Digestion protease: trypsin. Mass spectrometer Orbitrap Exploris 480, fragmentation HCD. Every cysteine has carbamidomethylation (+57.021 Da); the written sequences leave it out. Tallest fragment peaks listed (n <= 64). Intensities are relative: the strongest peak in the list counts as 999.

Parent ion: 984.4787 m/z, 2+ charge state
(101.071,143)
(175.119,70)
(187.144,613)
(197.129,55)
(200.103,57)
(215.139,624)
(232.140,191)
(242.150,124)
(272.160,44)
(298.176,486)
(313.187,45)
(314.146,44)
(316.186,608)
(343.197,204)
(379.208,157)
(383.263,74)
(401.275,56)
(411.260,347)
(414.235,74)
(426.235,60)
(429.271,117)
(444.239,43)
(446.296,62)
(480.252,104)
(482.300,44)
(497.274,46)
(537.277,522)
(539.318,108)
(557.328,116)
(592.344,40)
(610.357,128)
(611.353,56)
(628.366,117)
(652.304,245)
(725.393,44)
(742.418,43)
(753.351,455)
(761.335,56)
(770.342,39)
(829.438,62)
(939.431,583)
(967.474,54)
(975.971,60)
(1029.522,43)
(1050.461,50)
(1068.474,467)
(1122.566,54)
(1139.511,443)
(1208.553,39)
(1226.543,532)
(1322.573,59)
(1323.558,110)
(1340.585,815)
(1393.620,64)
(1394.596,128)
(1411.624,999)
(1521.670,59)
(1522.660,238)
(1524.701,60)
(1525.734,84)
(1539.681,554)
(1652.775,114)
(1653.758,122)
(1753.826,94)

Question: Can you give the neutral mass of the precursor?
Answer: 1966.943 Da, calculated as (m/z − 1.00728) × 2.

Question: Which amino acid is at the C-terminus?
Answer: Arginine (R)

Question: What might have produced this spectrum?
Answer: TLTLQANSAEWTDGTFGR 0.99

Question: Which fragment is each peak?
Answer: 101.071 (imm. Q), 175.119 (y1), 187.144 (a2), 197.129 (b2-H2O), 200.103 (internal QA), 215.139 (b2), 232.140 (y2), 242.150 (internal LQ), 298.176 (b3-H2O), 313.187 (internal LQA), 314.146 (internal QAN), 316.186 (b3), 343.197 (internal TLQ), 379.208 (y3), 401.275 (a4), 411.260 (b4-H2O), 414.235 (internal TLQA), 429.271 (b4), 480.252 (y4), 537.277 (y5), 539.318 (b5-H2O), 557.328 (b5), 610.357 (b6-H2O), 628.366 (b6), 652.304 (y6), 753.351 (y7), 761.335 (y14-H2O 2+), 770.342 (y14 2+), 829.438 (b8), 939.431 (y8), 975.971 (precursor-NH3 2+), 1029.522 (b10), 1050.461 (y9-H2O), 1068.474 (y9), 1139.511 (y10), 1226.543 (y11), 1322.573 (y12-H2O), 1323.558 (y12-NH3), 1340.585 (y12), 1393.620 (y13-H2O), 1394.596 (y13-NH3), 1411.624 (y13), 1521.670 (y14-H2O), 1522.660 (y14-NH3), 1539.681 (y14), 1652.775 (y15), 1753.826 (y16)

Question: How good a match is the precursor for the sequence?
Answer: The expected m/z is 984.4765, making the error +2.2 ppm.

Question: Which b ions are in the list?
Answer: b2, b3, b4, b5, b6, b8 and b10.